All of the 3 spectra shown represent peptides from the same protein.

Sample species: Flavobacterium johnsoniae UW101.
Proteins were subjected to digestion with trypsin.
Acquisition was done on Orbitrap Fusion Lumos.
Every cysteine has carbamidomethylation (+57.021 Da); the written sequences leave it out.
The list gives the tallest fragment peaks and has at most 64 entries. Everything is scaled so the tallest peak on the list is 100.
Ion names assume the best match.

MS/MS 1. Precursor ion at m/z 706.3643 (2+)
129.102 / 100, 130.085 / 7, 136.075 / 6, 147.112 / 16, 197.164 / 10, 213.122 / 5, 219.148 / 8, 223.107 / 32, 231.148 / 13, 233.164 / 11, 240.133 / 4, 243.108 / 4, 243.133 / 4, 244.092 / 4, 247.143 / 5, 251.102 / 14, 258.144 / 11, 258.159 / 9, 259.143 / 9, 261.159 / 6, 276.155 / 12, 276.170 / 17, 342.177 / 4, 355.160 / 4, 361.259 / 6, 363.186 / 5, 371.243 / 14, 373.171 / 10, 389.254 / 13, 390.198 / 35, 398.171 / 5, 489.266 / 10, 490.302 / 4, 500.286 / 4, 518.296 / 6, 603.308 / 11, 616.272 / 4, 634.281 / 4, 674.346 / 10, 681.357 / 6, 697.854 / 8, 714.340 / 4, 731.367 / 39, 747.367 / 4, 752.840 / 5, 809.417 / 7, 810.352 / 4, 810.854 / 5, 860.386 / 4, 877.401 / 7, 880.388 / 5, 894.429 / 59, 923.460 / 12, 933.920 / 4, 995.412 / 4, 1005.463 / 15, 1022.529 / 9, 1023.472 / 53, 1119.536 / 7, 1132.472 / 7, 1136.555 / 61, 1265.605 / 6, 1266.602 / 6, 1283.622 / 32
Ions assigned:
147.112 y1
276.155 y2
390.198 y3
489.266 y4
603.308 y5
674.346 y6
731.367 y7
894.429 y8
1023.472 y9
1283.622 y11
276.170 b2
389.254 b3
518.296 b4
681.357 b5
809.417 b7
923.460 b8
1022.529 b9
1265.605 b11
129.102 y1-H2O
130.085 y1-NH3
258.144 y2-H2O
373.171 y3-NH3
714.340 y7-NH3
877.401 y8-NH3
1005.463 y9-H2O
1266.602 y11-NH3
258.159 b2-H2O
259.143 b2-NH3
371.243 b3-H2O
500.286 b4-H2O
1119.536 b10-NH3
361.259 a3
490.302 a4
697.854 p-NH3++
233.164 FI-CO internal
243.108 GAN internal
243.133 IE internal
244.092 NE internal
261.159 FI internal
342.177 GANV internal
136.075 imm(Y)
Putative peptide: KFIEYGANVNEK, high
Another precursor seems to contribute: SYFVDGTTIHDHGDAHSEK, 3+, precursor 705.98. Ions: b2 251.102, y3 363.186, b3 398.171, y8 880.388, y9 995.412, y10 1132.472

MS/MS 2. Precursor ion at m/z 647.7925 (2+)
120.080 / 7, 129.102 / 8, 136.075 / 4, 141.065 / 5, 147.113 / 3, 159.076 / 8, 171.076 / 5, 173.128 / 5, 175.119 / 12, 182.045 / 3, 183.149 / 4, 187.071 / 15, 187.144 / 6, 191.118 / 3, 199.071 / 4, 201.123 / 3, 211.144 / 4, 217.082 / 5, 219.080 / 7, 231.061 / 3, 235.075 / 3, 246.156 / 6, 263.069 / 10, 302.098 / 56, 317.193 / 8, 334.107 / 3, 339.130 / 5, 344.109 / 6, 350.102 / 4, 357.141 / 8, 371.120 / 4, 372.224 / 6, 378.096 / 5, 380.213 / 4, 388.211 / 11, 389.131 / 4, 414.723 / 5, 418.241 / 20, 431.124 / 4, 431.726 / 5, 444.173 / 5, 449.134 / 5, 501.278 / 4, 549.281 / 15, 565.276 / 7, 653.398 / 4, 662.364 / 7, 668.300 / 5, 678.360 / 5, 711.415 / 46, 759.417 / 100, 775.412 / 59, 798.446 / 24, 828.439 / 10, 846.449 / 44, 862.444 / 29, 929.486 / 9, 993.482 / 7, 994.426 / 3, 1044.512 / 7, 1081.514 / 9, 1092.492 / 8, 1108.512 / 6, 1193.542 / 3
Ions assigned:
175.119 y1
246.156 y2
317.193 y3
418.241 y4
549.281 y5
662.364 y6
759.417 y7
380.213 y7++
846.449 y8
993.482 y9
1108.512 y10
187.071 b2
302.098 b3
449.134 b4
828.439 y8-H2O
414.723 y8-H2O++
929.486 y9-CH4SO
1044.512 y10-CH4SO
431.124 b4-H2O
159.076 a2
183.149 PL-CO internal
211.144 PL internal
231.061 DD internal
235.075 M(ox)S internal
263.069 DM(ox) internal
350.102 DM(ox)S internal
378.096 DDM(ox) internal
Putative peptide: ADDM(ox)SPLMTAAR, high

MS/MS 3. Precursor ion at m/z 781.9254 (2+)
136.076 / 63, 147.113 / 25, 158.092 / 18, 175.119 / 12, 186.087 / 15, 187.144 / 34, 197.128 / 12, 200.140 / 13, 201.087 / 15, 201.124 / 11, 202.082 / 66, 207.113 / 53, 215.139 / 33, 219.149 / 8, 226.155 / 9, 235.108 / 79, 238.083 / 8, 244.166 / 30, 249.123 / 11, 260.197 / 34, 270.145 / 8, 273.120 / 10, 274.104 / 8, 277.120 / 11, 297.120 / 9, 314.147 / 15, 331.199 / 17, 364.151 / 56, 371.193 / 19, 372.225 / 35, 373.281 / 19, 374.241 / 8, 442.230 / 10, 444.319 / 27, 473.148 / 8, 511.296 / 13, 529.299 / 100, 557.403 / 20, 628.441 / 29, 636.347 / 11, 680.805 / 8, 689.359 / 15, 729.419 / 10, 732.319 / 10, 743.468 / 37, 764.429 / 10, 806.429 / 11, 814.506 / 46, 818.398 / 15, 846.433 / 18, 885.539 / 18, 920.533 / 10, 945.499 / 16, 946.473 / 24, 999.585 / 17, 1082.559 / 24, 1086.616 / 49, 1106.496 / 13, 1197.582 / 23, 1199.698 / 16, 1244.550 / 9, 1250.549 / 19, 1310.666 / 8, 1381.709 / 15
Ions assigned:
147.113 y1
260.197 y2
373.281 y3
444.319 y4
557.403 y5
628.441 y6
743.468 y7
814.506 y8
885.539 y9
999.585 y10
1086.616 y11
1199.698 y12
235.108 b2
364.151 b3
732.319 b7-NH3
207.113 a2
158.092 NA-CO internal
186.087 NA internal
201.087 AE internal
201.124 LS internal
202.082 SN internal
273.120 SNA internal
371.193 ADAI internal
136.076 imm(Y)
Putative peptide: YAELSNAADAIAILK, high

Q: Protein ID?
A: Ankyrin (Fjoh_2730, A5FGC1).

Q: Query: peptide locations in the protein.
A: KFIEYGANVNEK (57-68), ADDMSPLMTAAR (69-80), YAELSNAADAIAILK (110-124).

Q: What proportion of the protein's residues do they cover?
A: They cover 39 of 127 residues (31%).